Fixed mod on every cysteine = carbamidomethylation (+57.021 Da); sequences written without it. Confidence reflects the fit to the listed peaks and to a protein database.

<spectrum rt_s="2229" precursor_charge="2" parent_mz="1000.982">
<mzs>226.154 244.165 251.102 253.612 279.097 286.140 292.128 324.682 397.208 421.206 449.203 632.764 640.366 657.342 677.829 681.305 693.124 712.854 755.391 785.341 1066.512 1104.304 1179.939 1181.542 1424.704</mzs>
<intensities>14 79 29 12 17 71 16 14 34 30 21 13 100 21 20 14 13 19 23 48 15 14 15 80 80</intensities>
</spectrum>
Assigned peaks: y2 +PK 244.17 | y6 640.37 | y7 +D 755.39 | y15 1424.70 | y15 2+ 712.85 | b3 +GLD 286.14 | b4 +Y 449.20 | y2-H2O 226.15 | a4 421.21 | int(DY-CO) 251.10 | int(DY) 279.10 | int(YQ) 292.13 | int(DPLA) 397.21
Sequences that fit:
  GLDYQPGGSSANVDPLADPK 90%
Modified residues: none; Share of listed intensity explained: 66%; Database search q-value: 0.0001; Organism: Chaetomium thermophilum; Observed mass: 1999.949 Da; Order not fixed by the main ion series: G1-D3, P6-V13, P15-D18, P19-K20

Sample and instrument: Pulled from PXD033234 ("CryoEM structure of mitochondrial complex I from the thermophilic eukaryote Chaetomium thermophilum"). Species of origin: Thermochaetoides thermophila. Sample conditions: material: purified mitochondrial complex I. Protein digestion was performed with trypsin. Precursors were fragmented using HCD; instrument: Orbitrap Fusion Lumos.